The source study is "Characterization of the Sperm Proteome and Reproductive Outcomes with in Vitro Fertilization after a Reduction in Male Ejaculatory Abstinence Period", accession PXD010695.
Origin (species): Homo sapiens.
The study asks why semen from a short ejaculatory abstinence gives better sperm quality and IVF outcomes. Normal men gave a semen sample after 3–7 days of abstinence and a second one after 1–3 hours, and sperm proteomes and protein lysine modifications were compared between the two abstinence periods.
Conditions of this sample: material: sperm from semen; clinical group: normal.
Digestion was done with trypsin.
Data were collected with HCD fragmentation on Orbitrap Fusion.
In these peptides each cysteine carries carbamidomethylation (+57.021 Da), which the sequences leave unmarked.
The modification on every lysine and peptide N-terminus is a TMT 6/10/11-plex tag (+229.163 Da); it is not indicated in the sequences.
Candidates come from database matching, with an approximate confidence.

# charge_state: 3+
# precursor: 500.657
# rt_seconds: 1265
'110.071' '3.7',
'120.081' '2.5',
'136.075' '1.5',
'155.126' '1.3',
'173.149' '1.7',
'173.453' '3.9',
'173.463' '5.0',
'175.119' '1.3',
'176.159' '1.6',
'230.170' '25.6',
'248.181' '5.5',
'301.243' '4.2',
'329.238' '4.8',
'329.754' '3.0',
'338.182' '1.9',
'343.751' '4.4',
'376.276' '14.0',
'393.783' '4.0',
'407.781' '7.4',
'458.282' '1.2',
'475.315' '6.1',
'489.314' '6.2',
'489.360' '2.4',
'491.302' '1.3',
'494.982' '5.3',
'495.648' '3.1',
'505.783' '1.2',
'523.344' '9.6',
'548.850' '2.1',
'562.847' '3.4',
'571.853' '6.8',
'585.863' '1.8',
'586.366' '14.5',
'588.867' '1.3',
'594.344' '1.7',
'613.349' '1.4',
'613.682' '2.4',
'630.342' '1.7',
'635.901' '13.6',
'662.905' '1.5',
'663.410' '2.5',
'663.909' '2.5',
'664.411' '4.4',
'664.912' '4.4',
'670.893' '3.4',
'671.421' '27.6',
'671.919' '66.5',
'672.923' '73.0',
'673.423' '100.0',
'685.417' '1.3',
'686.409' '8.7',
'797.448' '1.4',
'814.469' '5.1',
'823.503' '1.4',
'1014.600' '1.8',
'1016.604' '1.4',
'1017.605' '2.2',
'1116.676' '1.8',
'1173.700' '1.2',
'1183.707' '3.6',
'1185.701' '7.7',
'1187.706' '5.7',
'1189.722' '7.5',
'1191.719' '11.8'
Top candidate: KVAGYFK, 85%; VKAGYFK, 5%
Modified residues: only the fixed ones
Formula: C64[13C]12H121N12[15N]3O15
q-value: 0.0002
From protein: Sterile alpha motif domain-containing protein 9 (SAMD9, Q5K651)
Protein's organism: Homo sapiens
Neutral mass: 1498.949 Da
Order taken from the database: K1-V2, A3-G4
Fragment ions for the first candidate:
* 230.170 = whole tag
* 376.276 = y1
* 523.344 = y2
* 686.409 = y3
* 407.781 = b4++
* 489.314 = b5++
* 494.982 = p-NH3+++
* 814.469 = y5
* 343.751 = b2++
* 562.847 = b6++
* 120.081 = imm. F
* 136.075 = imm. Y